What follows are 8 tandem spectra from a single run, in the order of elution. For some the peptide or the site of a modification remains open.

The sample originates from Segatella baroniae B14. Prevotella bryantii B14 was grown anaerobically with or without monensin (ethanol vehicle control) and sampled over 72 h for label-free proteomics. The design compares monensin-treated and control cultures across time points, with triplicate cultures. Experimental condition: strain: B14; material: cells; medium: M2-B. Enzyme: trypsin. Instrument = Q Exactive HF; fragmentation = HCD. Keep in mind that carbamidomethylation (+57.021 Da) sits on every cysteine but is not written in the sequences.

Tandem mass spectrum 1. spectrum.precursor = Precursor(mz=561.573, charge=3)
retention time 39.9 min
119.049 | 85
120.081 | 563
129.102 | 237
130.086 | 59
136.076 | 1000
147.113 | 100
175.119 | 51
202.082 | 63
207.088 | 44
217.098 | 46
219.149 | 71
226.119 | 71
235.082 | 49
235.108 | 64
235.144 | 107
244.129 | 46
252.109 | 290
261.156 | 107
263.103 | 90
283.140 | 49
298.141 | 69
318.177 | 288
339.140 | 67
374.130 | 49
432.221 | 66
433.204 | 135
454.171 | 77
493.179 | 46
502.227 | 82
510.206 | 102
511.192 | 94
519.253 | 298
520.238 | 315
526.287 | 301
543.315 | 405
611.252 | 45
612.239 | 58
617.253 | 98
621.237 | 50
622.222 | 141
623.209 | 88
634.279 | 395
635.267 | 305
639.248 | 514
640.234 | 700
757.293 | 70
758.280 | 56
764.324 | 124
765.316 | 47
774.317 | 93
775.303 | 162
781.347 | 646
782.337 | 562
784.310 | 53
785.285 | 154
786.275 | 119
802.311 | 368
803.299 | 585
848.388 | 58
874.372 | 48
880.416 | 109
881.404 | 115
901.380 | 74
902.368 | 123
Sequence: HNSN[Deamidated]GEYVFDSNGNK (prob. 85%) / HNSNGEYVFDSN[Deamidated]GNK (prob. 10%)
The doubt is over which residue is modified.
Modifications: deamidation on N4; Share of listed intensity explained: 63%; Bonds covered: 13 of 14; Protein: Putative RagA protein (PBR_0001, D8DXH1); Residues: 435-449; Species: Segatella baroniae; Observed mass: 1681.697 Da
Assignments (top candidate):
119.049 | 85 = ?
120.081 | 563 = imm F
129.102 | 237 = y1-H2O+
130.086 | 59 = y1-NH3+
136.076 | 1000 = imm Y
147.113 | 100 = y1+
175.119 | 51 = ?
202.082 | 63 = internal NS
207.088 | 44 = ?
217.098 | 46 = ?
219.149 | 71 = ?
226.119 | 71 = ?
235.082 | 49 = b2-NH3+
235.108 | 64 = internal FD-CO
235.144 | 107 = ?
244.129 | 46 = y2-NH3+
252.109 | 290 = b2+
261.156 | 107 = y2+
263.103 | 90 = internal FD
283.140 | 49 = ?
298.141 | 69 = ?
318.177 | 288 = y3+
339.140 | 67 = b3+
374.130 | 49 = internal NSN[Deamidated]G
432.221 | 66 = y4+
433.204 | 135 = ?
454.171 | 77 = b4+
493.179 | 46 = b5-H2O+
502.227 | 82 = y5-NH3+
510.206 | 102 = ?
511.192 | 94 = b5+
519.253 | 298 = y5+
520.238 | 315 = ?
526.287 | 301 = ?
543.315 | 405 = ?
611.252 | 45 = ?
612.239 | 58 = a6+
617.253 | 98 = y6-NH3+
621.237 | 50 = ?
622.222 | 141 = b6-H2O+
623.209 | 88 = b6-NH3+
634.279 | 395 = y6+
635.267 | 305 = ?
639.248 | 514 = ?
640.234 | 700 = b6+
757.293 | 70 = ?
758.280 | 56 = ?
764.324 | 124 = y7-NH3+
765.316 | 47 = ?
774.317 | 93 = ?
775.303 | 162 = a7+
781.347 | 646 = y7+
782.337 | 562 = ?
784.310 | 53 = ?
785.285 | 154 = b7-H2O+
786.275 | 119 = b7-NH3+
802.311 | 368 = ?
803.299 | 585 = b7+
848.388 | 58 = ?
874.372 | 48 = a8+
880.416 | 109 = y8+
881.404 | 115 = ?
901.380 | 74 = ?
902.368 | 123 = b8+

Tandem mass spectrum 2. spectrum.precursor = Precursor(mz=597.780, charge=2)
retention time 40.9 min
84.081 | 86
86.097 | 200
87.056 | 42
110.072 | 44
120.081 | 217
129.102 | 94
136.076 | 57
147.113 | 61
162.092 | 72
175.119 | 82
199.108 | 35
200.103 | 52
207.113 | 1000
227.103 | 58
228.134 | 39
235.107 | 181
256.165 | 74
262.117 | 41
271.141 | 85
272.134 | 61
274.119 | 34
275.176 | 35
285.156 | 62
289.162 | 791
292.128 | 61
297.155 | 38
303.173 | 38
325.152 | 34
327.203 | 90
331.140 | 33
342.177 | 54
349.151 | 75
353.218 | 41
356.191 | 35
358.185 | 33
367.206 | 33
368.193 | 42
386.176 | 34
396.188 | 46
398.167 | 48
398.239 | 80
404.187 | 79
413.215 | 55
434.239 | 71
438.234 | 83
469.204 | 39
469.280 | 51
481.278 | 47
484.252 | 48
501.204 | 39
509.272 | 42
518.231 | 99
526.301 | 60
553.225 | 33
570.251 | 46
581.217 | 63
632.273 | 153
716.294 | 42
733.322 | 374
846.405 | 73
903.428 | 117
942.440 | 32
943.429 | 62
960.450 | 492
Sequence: SFGGLTNNN[Deamidated]NR (prob. 98%)
Modifications: deamidation on N9; Share of listed intensity explained: 68%; Bonds covered: 9 of 10; Protein: Uncharacterized protein (PBR_1855, D8DUV2); Residues: 199-209; Species: Segatella baroniae; Observed mass: 1193.545 Da
Assignments:
84.081 | 86 = ?
86.097 | 200 = imm L/I
87.056 | 42 = imm N
110.072 | 44 = ?
120.081 | 217 = imm F
129.102 | 94 = ?
136.076 | 57 = ?
147.113 | 61 = ?
162.092 | 72 = ?
175.119 | 82 = y1+
199.108 | 35 = ?
200.103 | 52 = ?
207.113 | 1000 = a2+
227.103 | 58 = ?
228.134 | 39 = internal GGL
235.107 | 181 = b2+
256.165 | 74 = ?
262.117 | 41 = internal FGG
271.141 | 85 = ?
272.134 | 61 = y2-NH3+
274.119 | 34 = b3-H2O+
275.176 | 35 = ?
285.156 | 62 = ?
289.162 | 791 = y2+
292.128 | 61 = b3+
297.155 | 38 = ?
303.173 | 38 = ?
325.152 | 34 = ?
327.203 | 90 = ?
331.140 | 33 = b4-H2O+
342.177 | 54 = ?
349.151 | 75 = b4+
353.218 | 41 = ?
356.191 | 35 = ?
358.185 | 33 = ?
367.206 | 33 = ?
368.193 | 42 = ?
386.176 | 34 = y3-H2O+
396.188 | 46 = ?
398.167 | 48 = ?
398.239 | 80 = ?
404.187 | 79 = y3+
413.215 | 55 = ?
434.239 | 71 = ?
438.234 | 83 = ?
469.204 | 39 = ?
469.280 | 51 = ?
481.278 | 47 = ?
484.252 | 48 = ?
501.204 | 39 = y4-NH3+
509.272 | 42 = ?
518.231 | 99 = y4+
526.301 | 60 = ?
553.225 | 33 = ?
570.251 | 46 = ?
581.217 | 63 = ?
632.273 | 153 = y5+
716.294 | 42 = y6-NH3+
733.322 | 374 = y6+
846.405 | 73 = y7+
903.428 | 117 = y8+
942.440 | 32 = y9-H2O+
943.429 | 62 = y9-NH3+
960.450 | 492 = y9+

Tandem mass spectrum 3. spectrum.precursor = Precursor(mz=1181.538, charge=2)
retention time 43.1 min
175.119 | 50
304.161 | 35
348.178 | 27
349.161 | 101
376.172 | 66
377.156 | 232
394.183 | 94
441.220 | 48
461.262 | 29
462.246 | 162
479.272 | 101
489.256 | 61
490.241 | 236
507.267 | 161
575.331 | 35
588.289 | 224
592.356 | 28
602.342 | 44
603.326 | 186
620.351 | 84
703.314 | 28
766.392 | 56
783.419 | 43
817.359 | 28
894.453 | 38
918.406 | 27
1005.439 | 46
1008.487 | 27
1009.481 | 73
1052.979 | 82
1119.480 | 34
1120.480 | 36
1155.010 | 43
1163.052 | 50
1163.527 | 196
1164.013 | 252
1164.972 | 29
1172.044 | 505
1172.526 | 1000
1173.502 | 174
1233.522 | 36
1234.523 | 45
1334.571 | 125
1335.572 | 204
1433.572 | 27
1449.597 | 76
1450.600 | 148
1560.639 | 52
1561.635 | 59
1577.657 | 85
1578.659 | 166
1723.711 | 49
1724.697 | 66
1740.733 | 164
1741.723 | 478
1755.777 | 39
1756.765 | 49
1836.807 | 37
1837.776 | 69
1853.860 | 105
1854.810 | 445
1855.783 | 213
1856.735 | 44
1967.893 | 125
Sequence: QGAHIIYQDTNNSTNDFHER at M+2 (prob. 45%) / QGAHIIYQDTN[Deamidated]NSTNDFHER at M+1 (prob. 30%) / QGAHIIYQ[Deamidated]DTNNSTNDFHER at M+1 (prob. 10%) / QGAHIIYQDTNN[Deamidated]STNDFHER at M+1 (prob. 10%)
The extra dalton could be deamidation or an isotope peak.
Protein: Uncharacterized protein (PBR_0434, D8DUF4); Residues: 348-367; Species: Segatella baroniae; Observed mass: 2361.061 Da (M+2 peak)
Assignments (top candidate):
175.119 | 50 = y1+
304.161 | 35 = y2+
348.178 | 27 = ?
349.161 | 101 = ?
376.172 | 66 = b4-H2O+
377.156 | 232 = b4-NH3+
394.183 | 94 = b4+
441.220 | 48 = y3+
461.262 | 29 = ?
462.246 | 162 = ?
479.272 | 101 = a5+
489.256 | 61 = b5-H2O+
490.241 | 236 = b5-NH3+
507.267 | 161 = b5+
575.331 | 35 = ?
588.289 | 224 = y4+
592.356 | 28 = a6+
602.342 | 44 = b6-H2O+
603.326 | 186 = b6-NH3+
620.351 | 84 = b6+
703.314 | 28 = y5+
766.392 | 56 = b7-NH3+
783.419 | 43 = b7+
817.359 | 28 = y6+
894.453 | 38 = b8-NH3+
918.406 | 27 = y7+
1005.439 | 46 = y8+
1008.487 | 27 = b9-H2O+
1009.481 | 73 = b9-NH3+
1052.979 | 82 = ?
1119.480 | 34 = y9+
1120.480 | 36 = y9+ isotope
1155.010 | 43 = ?
1163.052 | 50 = ?
1163.527 | 196 = ?
1164.013 | 252 = ?
1164.972 | 29 = ?
1172.044 | 505 = ?
1172.526 | 1000 = ?
1173.502 | 174 = ?
1233.522 | 36 = y10+
1234.523 | 45 = y10+ isotope
1334.571 | 125 = y11+
1335.572 | 204 = y11+ isotope
1433.572 | 27 = ?
1449.597 | 76 = y12+
1450.600 | 148 = y12+ isotope
1560.639 | 52 = y13-NH3+
1561.635 | 59 = y13-NH3+ isotope
1577.657 | 85 = y13+
1578.659 | 166 = y13+ isotope
1723.711 | 49 = ?
1724.697 | 66 = ?
1740.733 | 164 = y14+
1741.723 | 478 = y14+ isotope
1755.777 | 39 = ?
1756.765 | 49 = ?
1836.807 | 37 = ?
1837.776 | 69 = ?
1853.860 | 105 = ?
1854.810 | 445 = ?
1855.783 | 213 = ?
1856.735 | 44 = ?
1967.893 | 125 = ?

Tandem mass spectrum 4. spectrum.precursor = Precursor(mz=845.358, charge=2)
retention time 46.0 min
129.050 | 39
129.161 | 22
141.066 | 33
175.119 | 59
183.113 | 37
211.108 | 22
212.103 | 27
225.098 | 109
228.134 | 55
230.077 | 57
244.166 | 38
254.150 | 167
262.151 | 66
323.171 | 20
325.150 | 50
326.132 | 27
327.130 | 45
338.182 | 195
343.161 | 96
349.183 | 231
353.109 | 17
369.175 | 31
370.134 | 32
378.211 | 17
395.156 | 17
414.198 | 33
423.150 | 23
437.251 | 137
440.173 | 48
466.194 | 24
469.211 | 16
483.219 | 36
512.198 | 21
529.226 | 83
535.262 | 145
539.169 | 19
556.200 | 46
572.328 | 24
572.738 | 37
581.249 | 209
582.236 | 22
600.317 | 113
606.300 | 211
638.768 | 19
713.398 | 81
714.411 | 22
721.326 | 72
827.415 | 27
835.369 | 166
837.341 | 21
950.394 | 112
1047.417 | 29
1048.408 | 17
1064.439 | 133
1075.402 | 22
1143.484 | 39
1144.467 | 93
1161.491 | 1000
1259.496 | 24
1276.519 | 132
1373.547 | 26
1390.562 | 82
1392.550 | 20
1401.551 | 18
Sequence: AS[Formyl]INDPNDNDAWSSR (prob. 40%) / [Formyl]-ASINDPNDNDAWSSR (prob. 35%)
The doubt is over which residue is modified.
Observed mass: 1688.701 Da
Assignments (top candidate):
129.050 | 39 = ?
129.161 | 22 = ?
141.066 | 33 = ?
175.119 | 59 = y1+
183.113 | 37 = ?
211.108 | 22 = ?
212.103 | 27 = internal PN
225.098 | 109 = ?
228.134 | 55 = internal IN
230.077 | 57 = internal ND
244.166 | 38 = ?
254.150 | 167 = ?
262.151 | 66 = y2+
323.171 | 20 = ?
325.150 | 50 = internal S[Formyl]IN-H2O
326.132 | 27 = ?
327.130 | 45 = internal NDP
338.182 | 195 = ?
343.161 | 96 = internal S[Formyl]IN
349.183 | 231 = y3+
353.109 | 17 = ?
369.175 | 31 = ?
370.134 | 32 = ?
378.211 | 17 = ?
395.156 | 17 = ?
414.198 | 33 = b4+
423.150 | 23 = ?
437.251 | 137 = ?
440.173 | 48 = ?
466.194 | 24 = ?
469.211 | 16 = ?
483.219 | 36 = ?
512.198 | 21 = b5-NH3+
529.226 | 83 = b5+
535.262 | 145 = y4+
539.169 | 19 = ?
556.200 | 46 = internal PNDND
572.328 | 24 = ?
572.738 | 37 = y10-NH3++
581.249 | 209 = y10++
582.236 | 22 = ?
600.317 | 113 = ?
606.300 | 211 = y5+
638.768 | 19 = y11++
713.398 | 81 = ?
714.411 | 22 = ?
721.326 | 72 = y6+
827.415 | 27 = ?
835.369 | 166 = y7+
837.341 | 21 = b8-H2O+
950.394 | 112 = y8+
1047.417 | 29 = y9-NH3+
1048.408 | 17 = ?
1064.439 | 133 = y9+
1075.402 | 22 = ?
1143.484 | 39 = y10-H2O+
1144.467 | 93 = y10-NH3+
1161.491 | 1000 = y10+
1259.496 | 24 = y11-NH3+
1276.519 | 132 = y11+
1373.547 | 26 = y12-NH3+
1390.562 | 82 = y12+
1392.550 | 20 = ?
1401.551 | 18 = ?

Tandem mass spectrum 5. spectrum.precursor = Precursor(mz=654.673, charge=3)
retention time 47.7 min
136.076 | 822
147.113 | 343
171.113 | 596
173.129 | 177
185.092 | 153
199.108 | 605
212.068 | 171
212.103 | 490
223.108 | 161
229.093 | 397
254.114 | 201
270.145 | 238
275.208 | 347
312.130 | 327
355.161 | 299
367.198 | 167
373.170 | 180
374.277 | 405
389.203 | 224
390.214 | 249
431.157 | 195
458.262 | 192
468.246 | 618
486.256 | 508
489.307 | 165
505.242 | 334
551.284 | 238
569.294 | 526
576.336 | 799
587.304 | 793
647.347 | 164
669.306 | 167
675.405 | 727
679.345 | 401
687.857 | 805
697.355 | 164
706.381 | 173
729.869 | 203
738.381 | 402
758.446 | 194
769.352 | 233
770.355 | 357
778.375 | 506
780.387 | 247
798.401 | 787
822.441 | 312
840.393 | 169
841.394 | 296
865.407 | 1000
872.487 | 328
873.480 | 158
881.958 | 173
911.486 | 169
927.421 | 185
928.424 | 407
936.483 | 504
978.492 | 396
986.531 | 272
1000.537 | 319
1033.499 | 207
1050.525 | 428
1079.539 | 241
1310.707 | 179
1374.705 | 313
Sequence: TPSSITPNLNNM[Oxidation]VSDVKK at M+1 (prob. 90%) / PTSSITPNLNNM[Oxidation]VSDVKK at M+1 (prob. 5%)
These differ by one swap of neighbours.
Modifications: oxidation on M12; Share of listed intensity explained: 64%; Bonds covered: 14 of 17; Protein: Uncharacterized protein (PBR_1732, D8DW11); Residues: 79-96; Species: Segatella baroniae; Observed mass: 1960.997 Da (M+1 peak)
Assignments (top candidate):
136.076 | 822 = ?
147.113 | 343 = y1+
171.113 | 596 = a2+
173.129 | 177 = ?
185.092 | 153 = internal PS
199.108 | 605 = b2+
212.068 | 171 = ?
212.103 | 490 = internal PN
223.108 | 161 = ?
229.093 | 397 = internal NN
254.114 | 201 = ?
270.145 | 238 = ?
275.208 | 347 = y2+
312.130 | 327 = ?
355.161 | 299 = b4-H2O+
367.198 | 167 = ?
373.170 | 180 = b4+
374.277 | 405 = y3+
389.203 | 224 = internal SSIT
390.214 | 249 = ?
431.157 | 195 = ?
458.262 | 192 = a5+
468.246 | 618 = b5-H2O+
486.256 | 508 = b5+
489.307 | 165 = y4+
505.242 | 334 = ?
551.284 | 238 = ?
569.294 | 526 = b6-H2O+
576.336 | 799 = y5+
587.304 | 793 = b6+
647.347 | 164 = ?
669.306 | 167 = ?
675.405 | 727 = y6+
679.345 | 401 = y12-NH3++
687.857 | 805 = y12++
697.355 | 164 = ?
706.381 | 173 = y13-CH4SO++
729.869 | 203 = y13-NH3++
738.381 | 402 = y13++
758.446 | 194 = y7-CH4SO+
769.352 | 233 = ?
770.355 | 357 = ?
778.375 | 506 = ?
780.387 | 247 = b8-H2O+
798.401 | 787 = b8+
822.441 | 312 = y7+
840.393 | 169 = ?
841.394 | 296 = ?
865.407 | 1000 = ?
872.487 | 328 = y8-CH4SO+
873.480 | 158 = ?
881.958 | 173 = y16++
911.486 | 169 = b9+
927.421 | 185 = ?
928.424 | 407 = ?
936.483 | 504 = y8+
978.492 | 396 = ?
986.531 | 272 = y9-CH4SO+
1000.537 | 319 = ?
1033.499 | 207 = y9-NH3+
1050.525 | 428 = y9+
1079.539 | 241 = ?
1310.707 | 179 = y12-CH4SO+
1374.705 | 313 = y12+

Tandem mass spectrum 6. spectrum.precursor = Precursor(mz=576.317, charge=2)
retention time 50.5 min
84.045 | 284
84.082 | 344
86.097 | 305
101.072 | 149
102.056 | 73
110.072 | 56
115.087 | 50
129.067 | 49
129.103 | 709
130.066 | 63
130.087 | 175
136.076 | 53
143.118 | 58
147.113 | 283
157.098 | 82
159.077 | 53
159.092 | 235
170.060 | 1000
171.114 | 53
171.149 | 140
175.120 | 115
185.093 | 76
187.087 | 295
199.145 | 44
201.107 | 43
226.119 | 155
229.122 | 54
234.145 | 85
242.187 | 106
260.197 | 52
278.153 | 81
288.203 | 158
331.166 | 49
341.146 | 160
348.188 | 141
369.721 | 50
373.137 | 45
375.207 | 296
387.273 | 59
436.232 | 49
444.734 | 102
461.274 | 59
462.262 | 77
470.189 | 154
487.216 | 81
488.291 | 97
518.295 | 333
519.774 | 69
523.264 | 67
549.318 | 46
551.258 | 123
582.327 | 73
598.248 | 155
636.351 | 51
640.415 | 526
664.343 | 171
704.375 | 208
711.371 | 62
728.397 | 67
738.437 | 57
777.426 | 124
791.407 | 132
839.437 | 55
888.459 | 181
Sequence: LN[Deamidated]GQHILPMK (prob. 99%)
Modifications: deamidation on N2; Share of listed intensity explained: 39%; Bonds covered: 8 of 9; Protein: Exo-1,4-beta glucosidase (PBR_0352, D8DY03); Residues: 371-380; Species: Segatella baroniae; Observed mass: 1150.619 Da
Assignments:
84.045 | 284 = imm Q-NH3
84.082 | 344 = imm K-NH3
86.097 | 305 = imm L/I
101.072 | 149 = imm Q
102.056 | 73 = ?
110.072 | 56 = imm H
115.087 | 50 = ?
129.067 | 49 = ?
129.103 | 709 = y1-H2O+
130.066 | 63 = ?
130.087 | 175 = y1-NH3+
136.076 | 53 = ?
143.118 | 58 = ?
147.113 | 283 = y1+
157.098 | 82 = ?
159.077 | 53 = ?
159.092 | 235 = ?
170.060 | 1000 = ?
171.114 | 53 = ?
171.149 | 140 = ?
175.120 | 115 = ?
185.093 | 76 = ?
187.087 | 295 = ?
199.145 | 44 = ?
201.107 | 43 = ?
226.119 | 155 = ?
229.122 | 54 = ?
234.145 | 85 = ?
242.187 | 106 = ?
260.197 | 52 = ?
278.153 | 81 = y2+
288.203 | 158 = ?
331.166 | 49 = ?
341.146 | 160 = ?
348.188 | 141 = ?
369.721 | 50 = y6++
373.137 | 45 = ?
375.207 | 296 = y3+
387.273 | 59 = ?
436.232 | 49 = internal GQHI
444.734 | 102 = ?
461.274 | 59 = ?
462.262 | 77 = y8++
470.189 | 154 = ?
487.216 | 81 = ?
488.291 | 97 = y4+
518.295 | 333 = ?
519.774 | 69 = y9++
523.264 | 67 = a5+
549.318 | 46 = ?
551.258 | 123 = b5+
582.327 | 73 = ?
598.248 | 155 = ?
636.351 | 51 = a6+
640.415 | 526 = ?
664.343 | 171 = b6+
704.375 | 208 = ?
711.371 | 62 = ?
728.397 | 67 = ?
738.437 | 57 = y6+
777.426 | 124 = b7+
791.407 | 132 = ?
839.437 | 55 = ?
888.459 | 181 = ?

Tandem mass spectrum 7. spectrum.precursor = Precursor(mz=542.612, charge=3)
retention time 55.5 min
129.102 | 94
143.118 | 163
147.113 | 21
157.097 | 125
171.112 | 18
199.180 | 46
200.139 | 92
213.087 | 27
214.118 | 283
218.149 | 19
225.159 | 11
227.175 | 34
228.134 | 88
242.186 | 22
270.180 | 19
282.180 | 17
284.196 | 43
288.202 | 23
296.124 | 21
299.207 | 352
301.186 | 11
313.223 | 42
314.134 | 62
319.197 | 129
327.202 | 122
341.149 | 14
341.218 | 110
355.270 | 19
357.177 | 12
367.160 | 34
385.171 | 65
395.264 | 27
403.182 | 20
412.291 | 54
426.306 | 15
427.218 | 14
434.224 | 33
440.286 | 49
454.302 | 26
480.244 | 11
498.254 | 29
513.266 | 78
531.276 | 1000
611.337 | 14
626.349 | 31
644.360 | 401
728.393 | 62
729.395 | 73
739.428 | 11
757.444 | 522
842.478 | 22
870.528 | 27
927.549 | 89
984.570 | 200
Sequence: no confident match
Observed mass: 1624.814 Da

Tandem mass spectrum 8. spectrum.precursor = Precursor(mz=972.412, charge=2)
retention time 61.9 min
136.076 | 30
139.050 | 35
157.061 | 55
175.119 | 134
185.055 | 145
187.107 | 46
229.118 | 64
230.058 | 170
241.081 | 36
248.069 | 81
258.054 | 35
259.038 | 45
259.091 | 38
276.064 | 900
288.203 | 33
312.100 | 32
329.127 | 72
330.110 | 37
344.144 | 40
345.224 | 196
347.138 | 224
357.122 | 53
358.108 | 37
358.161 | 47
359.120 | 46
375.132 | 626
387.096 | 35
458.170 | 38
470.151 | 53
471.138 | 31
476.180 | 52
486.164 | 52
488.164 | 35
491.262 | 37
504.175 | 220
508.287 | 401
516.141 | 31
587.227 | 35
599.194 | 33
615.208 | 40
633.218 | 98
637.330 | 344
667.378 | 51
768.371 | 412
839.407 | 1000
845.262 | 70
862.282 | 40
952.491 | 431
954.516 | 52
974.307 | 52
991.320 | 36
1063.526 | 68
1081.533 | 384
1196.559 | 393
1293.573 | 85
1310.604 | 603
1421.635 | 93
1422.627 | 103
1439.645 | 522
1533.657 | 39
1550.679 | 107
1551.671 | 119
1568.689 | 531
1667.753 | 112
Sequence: CDVEENDEIAMEYGIR at M+1 (prob. 99%)
Modifications: only the fixed ones; Share of listed intensity explained: 89%; Bonds covered: 14 of 15; Protein: Thioredoxin (trx, D8DVT8); Residues: 55-70; Species: Segatella baroniae; Observed mass: 1942.809 Da (M+1 peak)
Assignments:
136.076 | 30 = imm Y
139.050 | 35 = ?
157.061 | 55 = ?
175.119 | 134 = y1+
185.055 | 145 = ?
187.107 | 46 = ?
229.118 | 64 = internal VE
230.058 | 170 = ?
241.081 | 36 = internal EE-H2O
248.069 | 81 = a2+
258.054 | 35 = b2-H2O+
259.038 | 45 = ?
259.091 | 38 = internal EE
276.064 | 900 = b2+
288.203 | 33 = y2+
312.100 | 32 = ?
329.127 | 72 = ?
330.110 | 37 = ?
344.144 | 40 = internal DVE
345.224 | 196 = y3+
347.138 | 224 = a3+
357.122 | 53 = b3-H2O+
358.108 | 37 = ?
358.161 | 47 = internal VEE
359.120 | 46 = internal END
375.132 | 626 = b3+
387.096 | 35 = ?
458.170 | 38 = ?
470.151 | 53 = ?
471.138 | 31 = ?
476.180 | 52 = a4+
486.164 | 52 = b4-H2O+
488.164 | 35 = internal EEND
491.262 | 37 = y4-NH3+
504.175 | 220 = b4+
508.287 | 401 = y4+
516.141 | 31 = ?
587.227 | 35 = ?
599.194 | 33 = ?
615.208 | 40 = b5-H2O+
633.218 | 98 = b5+
637.330 | 344 = y5+
667.378 | 51 = ?
768.371 | 412 = y6+
839.407 | 1000 = y7+
845.262 | 70 = b7-NH3+
862.282 | 40 = b7+
952.491 | 431 = y8+
954.516 | 52 = ?
974.307 | 52 = b8-NH3+
991.320 | 36 = b8+
1063.526 | 68 = y9-H2O+
1081.533 | 384 = y9+
1196.559 | 393 = y10+
1293.573 | 85 = y11-NH3+
1310.604 | 603 = y11+
1421.635 | 93 = y12-H2O+
1422.627 | 103 = y12-NH3+
1439.645 | 522 = y12+
1533.657 | 39 = ?
1550.679 | 107 = y13-H2O+
1551.671 | 119 = y13-NH3+
1568.689 | 531 = y13+
1667.753 | 112 = y14+